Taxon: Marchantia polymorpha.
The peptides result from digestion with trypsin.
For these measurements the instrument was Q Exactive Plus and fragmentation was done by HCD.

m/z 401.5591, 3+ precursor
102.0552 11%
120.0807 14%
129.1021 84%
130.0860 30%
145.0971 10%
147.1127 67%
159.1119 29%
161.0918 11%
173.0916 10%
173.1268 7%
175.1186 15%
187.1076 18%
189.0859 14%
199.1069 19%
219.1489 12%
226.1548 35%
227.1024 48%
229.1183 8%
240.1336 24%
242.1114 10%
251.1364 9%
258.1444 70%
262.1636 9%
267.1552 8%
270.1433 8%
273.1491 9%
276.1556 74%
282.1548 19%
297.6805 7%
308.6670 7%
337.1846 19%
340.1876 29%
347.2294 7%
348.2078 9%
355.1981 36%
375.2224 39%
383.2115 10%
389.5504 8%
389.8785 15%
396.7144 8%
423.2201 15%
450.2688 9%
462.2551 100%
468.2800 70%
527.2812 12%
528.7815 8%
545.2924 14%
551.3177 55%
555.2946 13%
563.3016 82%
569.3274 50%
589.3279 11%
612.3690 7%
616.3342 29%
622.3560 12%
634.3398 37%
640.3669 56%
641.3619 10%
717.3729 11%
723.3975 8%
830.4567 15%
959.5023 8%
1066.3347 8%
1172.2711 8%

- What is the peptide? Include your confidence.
  VSASGIVVDVEK 0.99

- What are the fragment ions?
  y1 147.1127
y2 276.1556
y3 375.2224
b2 187.1076
b3 258.1444
y1-H2O 129.1021
y1-NH3 130.0860
b3-H2O 240.1336
a2 159.1119
Imm-E 102.0552